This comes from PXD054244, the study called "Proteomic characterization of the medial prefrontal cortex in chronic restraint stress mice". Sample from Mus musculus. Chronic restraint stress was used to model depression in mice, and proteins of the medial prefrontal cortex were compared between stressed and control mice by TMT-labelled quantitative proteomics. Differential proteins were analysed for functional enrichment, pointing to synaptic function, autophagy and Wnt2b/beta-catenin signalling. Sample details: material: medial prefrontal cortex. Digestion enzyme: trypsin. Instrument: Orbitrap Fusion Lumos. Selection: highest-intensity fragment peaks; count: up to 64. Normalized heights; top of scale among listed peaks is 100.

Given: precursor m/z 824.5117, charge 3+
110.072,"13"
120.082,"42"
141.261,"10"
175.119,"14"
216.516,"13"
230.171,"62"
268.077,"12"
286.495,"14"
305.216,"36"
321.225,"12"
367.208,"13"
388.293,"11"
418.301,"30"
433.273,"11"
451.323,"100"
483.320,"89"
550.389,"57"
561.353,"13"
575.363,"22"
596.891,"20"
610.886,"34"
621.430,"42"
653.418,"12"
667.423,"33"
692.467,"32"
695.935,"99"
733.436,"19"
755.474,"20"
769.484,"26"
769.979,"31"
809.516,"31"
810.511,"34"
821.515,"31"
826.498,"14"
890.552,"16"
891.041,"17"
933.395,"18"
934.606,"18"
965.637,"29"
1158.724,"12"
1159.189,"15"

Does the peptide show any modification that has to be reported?
Yes, report a TMTpro tag on the N-terminus, a TMTpro tag on K2 and a TMTpro tag on K15.

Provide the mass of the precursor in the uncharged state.
The value is 2470.513 Da, the product of (m/z − 1.00728) and 3.

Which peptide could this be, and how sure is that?
[TMTpro]-LK[TMTpro]DPSALGFLEAAVK[TMTpro]
Certainty: 0.99

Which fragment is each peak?
120.082 immonium F, 305.216 whole tag, 418.301 b1, 451.323 y1, 483.320 b3^2+, 550.389 y2, 575.363 b5^2+, 610.886 b6^2+, 621.430 y3, 667.423 b7^2+, 692.467 y4, 695.935 b8^2+, 821.515 y5, 965.637 b3

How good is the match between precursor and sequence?
Calculated m/z 824.5066 implies an error of +6.1 ppm.